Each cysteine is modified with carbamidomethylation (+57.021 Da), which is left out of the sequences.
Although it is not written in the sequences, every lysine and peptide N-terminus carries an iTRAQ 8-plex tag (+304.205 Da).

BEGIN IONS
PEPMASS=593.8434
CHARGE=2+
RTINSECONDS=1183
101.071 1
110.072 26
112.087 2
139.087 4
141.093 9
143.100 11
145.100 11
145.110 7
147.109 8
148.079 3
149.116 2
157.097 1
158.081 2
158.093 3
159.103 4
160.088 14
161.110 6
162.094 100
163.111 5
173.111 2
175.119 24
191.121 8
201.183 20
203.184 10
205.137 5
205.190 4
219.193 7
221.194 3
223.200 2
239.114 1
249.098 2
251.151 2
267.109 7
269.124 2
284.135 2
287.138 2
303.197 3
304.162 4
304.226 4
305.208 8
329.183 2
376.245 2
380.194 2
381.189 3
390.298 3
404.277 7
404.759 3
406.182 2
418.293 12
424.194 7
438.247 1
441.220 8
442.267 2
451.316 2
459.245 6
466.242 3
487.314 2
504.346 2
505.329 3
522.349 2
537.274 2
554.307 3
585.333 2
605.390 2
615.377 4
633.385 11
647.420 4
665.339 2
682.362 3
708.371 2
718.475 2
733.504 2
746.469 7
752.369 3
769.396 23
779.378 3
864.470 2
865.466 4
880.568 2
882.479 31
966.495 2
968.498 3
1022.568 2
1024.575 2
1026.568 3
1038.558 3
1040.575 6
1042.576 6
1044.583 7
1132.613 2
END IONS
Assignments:
175.119: y_1 +R
304.162: y_2 +E
441.220: y_3 +H
554.307: y_4 +I
682.362: y_5 +Q
769.396: y_6 +S
418.293: b_1 +I
505.329: b_2 +S
633.385: b_3 +Q
746.469: b_4 +I
442.267: b_5^2 +H
158.093: y_1-NH3
287.138: y_2-NH3
424.194: y_3-NH3
537.274: y_4-NH3
665.339: y_5-NH3
752.369: y_6-NH3
487.314: b_2-H2O
615.377: b_3-H2O
390.298: a_1
605.390: a_3
718.475: a_4
585.333: parent-NH3^2
329.183: SQI internal
380.194: IHE internal
466.242: SQIH internal
101.071: imm(Q)
110.072: imm(H)
112.087: imm(R-NH3)
Sequence: ISQIHER (confidence 99%)
Modified residues: only the fixed ones | Theoretical neutral mass: 1185.6773 Da | Bonds covered: 6 of 6 | Source protein: Phosphoglucomutase-like protein 5 (PGM5, Q15124) | Residues: 551-557 | Order not fixed by the main ion series: none

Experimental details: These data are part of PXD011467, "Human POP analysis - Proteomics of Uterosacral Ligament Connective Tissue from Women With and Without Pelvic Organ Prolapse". This one is from Homo sapiens. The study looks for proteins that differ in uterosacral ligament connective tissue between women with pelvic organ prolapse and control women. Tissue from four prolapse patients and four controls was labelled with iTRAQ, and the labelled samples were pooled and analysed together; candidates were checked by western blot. Conditions of this sample: material: uterosacral ligament connective tissue. Protease: trypsin. The instrument used was Q Exactive.